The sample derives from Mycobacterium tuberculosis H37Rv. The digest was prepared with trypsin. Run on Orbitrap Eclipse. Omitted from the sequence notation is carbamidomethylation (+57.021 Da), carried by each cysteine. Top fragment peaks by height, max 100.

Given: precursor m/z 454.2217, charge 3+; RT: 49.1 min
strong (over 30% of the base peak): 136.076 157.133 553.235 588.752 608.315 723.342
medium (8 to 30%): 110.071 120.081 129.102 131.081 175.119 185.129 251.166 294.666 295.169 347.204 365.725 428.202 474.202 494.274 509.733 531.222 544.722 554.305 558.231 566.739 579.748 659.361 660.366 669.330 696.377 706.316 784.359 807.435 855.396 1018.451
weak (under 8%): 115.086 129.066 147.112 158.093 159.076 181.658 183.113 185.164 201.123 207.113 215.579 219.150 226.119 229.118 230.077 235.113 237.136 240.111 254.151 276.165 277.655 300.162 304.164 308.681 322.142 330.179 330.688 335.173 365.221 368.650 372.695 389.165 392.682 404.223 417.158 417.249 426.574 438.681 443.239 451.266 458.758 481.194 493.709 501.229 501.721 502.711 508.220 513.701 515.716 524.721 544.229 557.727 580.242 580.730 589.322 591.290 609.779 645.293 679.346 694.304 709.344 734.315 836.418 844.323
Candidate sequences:
1. ALSAYADDHIER, 99%
Modified residues: none; Precursor error: +1.0 ppm; Backbone bonds with an ion: 9 of 11; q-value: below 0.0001; Protein match: Peptide synthetase MbtF (Peptide synthase) (mbtF, O05819); Taxon: Mycobacterium tuberculosis; Neutral mass: 1359.643 Da; Order not shown by the fragments: A1-L2, S3-A4
Fragment matches:
110.07 → imm(H)
136.08 → imm(Y)
157.13 → a2+
158.09 → y1-NH3+
175.12 → y1+
185.13 → b2+
254.15 → b3-H2O+
277.66 → y4++
304.16 → y2+
322.14 → internal SAY
335.17 → y5++
392.68 → y6++
417.25 → y3+
428.20 → y7++
501.23 → y8-NH3++
509.73 → y8++
554.31 → y4+
669.33 → y5+
784.36 → y6+
855.40 → y7+
1018.45 → y8+
Another precursor seems to contribute: ALDNFATR/2 at m/z 454.24, with y2+ 276.17, y3+ 347.20, y4+ 494.27, y5+ 608.32, y6+ 723.34